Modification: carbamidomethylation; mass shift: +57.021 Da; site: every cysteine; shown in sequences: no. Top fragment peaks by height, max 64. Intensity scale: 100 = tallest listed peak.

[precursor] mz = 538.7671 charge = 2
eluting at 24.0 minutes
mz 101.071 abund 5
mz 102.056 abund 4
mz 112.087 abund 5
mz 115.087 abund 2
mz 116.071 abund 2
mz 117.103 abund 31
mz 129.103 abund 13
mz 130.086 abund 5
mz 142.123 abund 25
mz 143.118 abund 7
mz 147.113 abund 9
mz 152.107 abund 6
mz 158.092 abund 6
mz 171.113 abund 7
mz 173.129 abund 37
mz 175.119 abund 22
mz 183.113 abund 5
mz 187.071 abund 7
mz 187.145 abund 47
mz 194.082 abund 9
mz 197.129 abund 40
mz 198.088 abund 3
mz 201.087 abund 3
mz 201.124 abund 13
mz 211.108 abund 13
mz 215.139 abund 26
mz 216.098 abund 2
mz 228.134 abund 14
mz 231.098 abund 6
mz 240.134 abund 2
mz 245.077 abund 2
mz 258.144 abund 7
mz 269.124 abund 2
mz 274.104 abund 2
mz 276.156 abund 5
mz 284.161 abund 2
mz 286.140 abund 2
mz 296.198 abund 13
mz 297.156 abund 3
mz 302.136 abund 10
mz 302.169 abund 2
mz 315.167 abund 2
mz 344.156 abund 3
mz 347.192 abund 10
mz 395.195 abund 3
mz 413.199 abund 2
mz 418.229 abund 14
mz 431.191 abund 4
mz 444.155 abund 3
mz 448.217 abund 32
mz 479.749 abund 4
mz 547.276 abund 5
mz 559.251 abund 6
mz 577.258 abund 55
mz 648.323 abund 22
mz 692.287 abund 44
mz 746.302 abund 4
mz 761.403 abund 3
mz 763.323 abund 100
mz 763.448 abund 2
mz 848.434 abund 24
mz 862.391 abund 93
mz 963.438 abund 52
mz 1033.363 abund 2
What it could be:
1) ITVADESGER: almost certain, 99%
Calculated monoisotopic mass: 1075.5146 Da | Precursor mass error: +4.7 ppm | Matched intensity: 70% | Cleavages seen: 7 of 9 | Observed mass: 1075.520 Da
Assignments:
- 102.056: immonium E
- 112.087: immonium R-NH3
- 143.118: internal-VA-CO
- 158.092: y1-NH3
- 171.113: internal-VA
- 173.129: internal-TV-CO
- 175.119: y1
- 183.113: internal-TV-H2O
- 187.071: internal-AD
- 187.145: a2
- 197.129: b2-H2O
- 201.124: internal-TV
- 215.139: b2
- 245.077: internal-DE
- 274.104: internal-ESG
- 286.140: internal-VAD
- 296.198: b3-H2O
- 344.156: y3-NH3
- 431.191: y4-NH3
- 448.217: y4
- 559.251: y5-H2O
- 577.258: y5
- 692.287: y6
- 746.302: y7-NH3
- 763.323: y7
- 862.391: y8
- 963.438: y9
Apparently also in the isolation window: VQSITEAAEK (2+), giving y1 147.113, b2 228.134, y2 276.156, b3 315.167, y3 347.192, y4 418.229, y5 547.276, y6 648.323, y7 761.403, y8 848.434

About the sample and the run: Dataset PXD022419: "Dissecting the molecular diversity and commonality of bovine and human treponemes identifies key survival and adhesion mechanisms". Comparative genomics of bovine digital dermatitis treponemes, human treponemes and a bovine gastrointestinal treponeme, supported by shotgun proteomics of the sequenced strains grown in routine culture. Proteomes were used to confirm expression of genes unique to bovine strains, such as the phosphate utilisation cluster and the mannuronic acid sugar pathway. The sample: material: cell pellet. Protein digestion was performed with trypsin. Instrument: Q Exactive.